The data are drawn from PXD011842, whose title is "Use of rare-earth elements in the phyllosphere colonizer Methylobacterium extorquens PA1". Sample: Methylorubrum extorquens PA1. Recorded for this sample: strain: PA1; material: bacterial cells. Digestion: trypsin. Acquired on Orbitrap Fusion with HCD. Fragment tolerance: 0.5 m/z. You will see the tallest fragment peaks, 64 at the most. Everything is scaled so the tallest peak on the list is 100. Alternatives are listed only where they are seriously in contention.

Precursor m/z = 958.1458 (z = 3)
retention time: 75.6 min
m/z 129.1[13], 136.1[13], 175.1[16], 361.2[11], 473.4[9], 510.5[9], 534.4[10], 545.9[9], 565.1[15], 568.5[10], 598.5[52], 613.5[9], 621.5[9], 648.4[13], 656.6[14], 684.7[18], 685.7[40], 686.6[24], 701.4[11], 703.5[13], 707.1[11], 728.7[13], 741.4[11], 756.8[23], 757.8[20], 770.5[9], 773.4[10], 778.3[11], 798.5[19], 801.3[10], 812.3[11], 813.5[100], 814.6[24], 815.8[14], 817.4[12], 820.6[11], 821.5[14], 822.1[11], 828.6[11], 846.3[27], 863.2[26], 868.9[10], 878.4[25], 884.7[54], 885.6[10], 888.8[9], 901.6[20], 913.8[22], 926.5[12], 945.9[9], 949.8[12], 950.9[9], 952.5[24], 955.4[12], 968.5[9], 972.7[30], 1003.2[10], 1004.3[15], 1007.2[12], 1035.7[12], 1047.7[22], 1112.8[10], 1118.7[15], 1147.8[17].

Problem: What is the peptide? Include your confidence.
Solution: TRLESWQAPADEAEGLAYAGASPALAAR
Confidence in the match: 0.99

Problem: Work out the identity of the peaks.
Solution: y9 (813.5); y10 (884.7); y6 (598.5); y7 (685.7); b8 (972.7); b16²⁺ (878.4); y9+i (814.6); prec-H2O³⁺ (952.5); y8 (756.8); b17²⁺ (913.8); y11 (1047.7); b7 (901.6); y1 (175.1); y12 (1118.7); b15²⁺ (821.5); b13²⁺ (728.7); imm(Y) (136.1); b6 (773.4); y10+i (885.6)

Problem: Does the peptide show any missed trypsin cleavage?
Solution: Missed cleavages: 1; C-terminal to R2.

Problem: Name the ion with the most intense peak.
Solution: The signal at m/z 813.5 is annotated y9: the last 9 residues (GASPALAAR), charge 1+.